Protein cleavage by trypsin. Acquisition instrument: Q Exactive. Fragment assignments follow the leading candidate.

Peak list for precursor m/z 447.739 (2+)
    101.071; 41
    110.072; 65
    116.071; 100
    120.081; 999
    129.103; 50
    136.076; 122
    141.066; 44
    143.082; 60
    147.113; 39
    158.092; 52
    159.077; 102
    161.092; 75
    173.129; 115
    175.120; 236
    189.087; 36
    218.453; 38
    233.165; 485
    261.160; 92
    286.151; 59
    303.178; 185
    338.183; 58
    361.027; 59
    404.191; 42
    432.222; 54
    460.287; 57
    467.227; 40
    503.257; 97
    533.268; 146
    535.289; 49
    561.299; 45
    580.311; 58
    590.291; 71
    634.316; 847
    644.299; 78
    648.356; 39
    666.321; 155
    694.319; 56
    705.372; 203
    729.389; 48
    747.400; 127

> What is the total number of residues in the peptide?
Length: 7 residues.

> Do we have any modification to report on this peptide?
No.

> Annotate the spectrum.
immonium Q: 101.071
immonium F: 120.081
y1-NH3: 158.092
y1: 175.120
a2: 233.165
b2: 261.160
y2-NH3: 286.151
y2: 303.178
y3: 432.222
y4: 533.268
y5: 634.316
y6-H2O: 729.389
y6: 747.400

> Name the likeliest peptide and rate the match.
FLTTEQR, very high

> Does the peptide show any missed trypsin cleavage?
No site was missed.

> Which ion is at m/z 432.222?
Ion: y3. m/z: 432.222. Corresponds to the last 3 residues (EQR), charge 1+.

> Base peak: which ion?
The signal at m/z 120.081 is annotated immonium F: the immonium ion of phenylalanine.

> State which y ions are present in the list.
y1, y2, y3, y4, y5 and y6.